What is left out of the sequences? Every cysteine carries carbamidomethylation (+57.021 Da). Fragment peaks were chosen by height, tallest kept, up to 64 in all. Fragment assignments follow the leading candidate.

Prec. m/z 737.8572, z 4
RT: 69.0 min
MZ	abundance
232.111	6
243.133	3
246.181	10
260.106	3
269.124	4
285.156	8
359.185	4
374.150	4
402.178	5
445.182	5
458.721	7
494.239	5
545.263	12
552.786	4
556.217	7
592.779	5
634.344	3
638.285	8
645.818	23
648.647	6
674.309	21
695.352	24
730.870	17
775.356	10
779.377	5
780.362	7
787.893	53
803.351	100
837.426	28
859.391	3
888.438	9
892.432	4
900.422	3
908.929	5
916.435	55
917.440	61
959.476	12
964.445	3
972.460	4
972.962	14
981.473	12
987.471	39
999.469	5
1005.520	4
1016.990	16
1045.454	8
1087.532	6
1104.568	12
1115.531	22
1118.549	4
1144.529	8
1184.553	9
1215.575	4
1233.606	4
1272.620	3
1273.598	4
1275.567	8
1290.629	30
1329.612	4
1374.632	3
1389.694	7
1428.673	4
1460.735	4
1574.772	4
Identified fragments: y2 = 246.181, y6 = 634.344, y10 = 1104.568, y10++ = 552.786, y11 = 1233.606, y12 = 1290.629, y12++ = 645.818, y13 = 1389.694, y13++ = 695.352, y14 = 1460.735, y14++ = 730.870, y15 = 1574.772, y15++ = 787.893, y16++ = 837.426, y17++ = 917.440, y18++ = 981.473, y19++ = 1016.990, b3 = 359.185, b4 = 545.263, b5 = 674.309, b6 = 803.351, b6++ = 402.178, b7 = 916.435, b7++ = 458.721, b8 = 987.471, b8++ = 494.239, b9 = 1115.531, b10 = 1275.567, b10++ = 638.285, b11 = 1374.632, b13++ = 780.362, y10-NH3 = 1087.532, y12-H2O = 1272.620, y12-NH3 = 1273.598, y15-NH3++ = 779.377, y17-NH3++ = 908.929, y18-H2O++ = 972.460, y18-NH3++ = 972.962, a6 = 775.356, a7 = 888.438, a8 = 959.476, int. CV-CO = 232.111, int. EI = 243.133, int. CV = 260.106, int. VNA = 285.156, int. CVN = 374.150
What it could be:
1. RMAWEEIAQCVNAVGEGEQRTGTEVK (confident)
Elemental formula: C122H198N38O43S2 | Share of listed intensity explained: 89% | Cleavages seen: 16 of 25 | Species: Homo sapiens

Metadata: The sample was obtained from Homo sapiens. Sample conditions: strain: U2OS; treatment: hydroxyurea; time: 24 h; extract: His10-SUMO-2 conjugate purification (denaturing). For digestion, trypsin was used. The fragments were produced by HCD.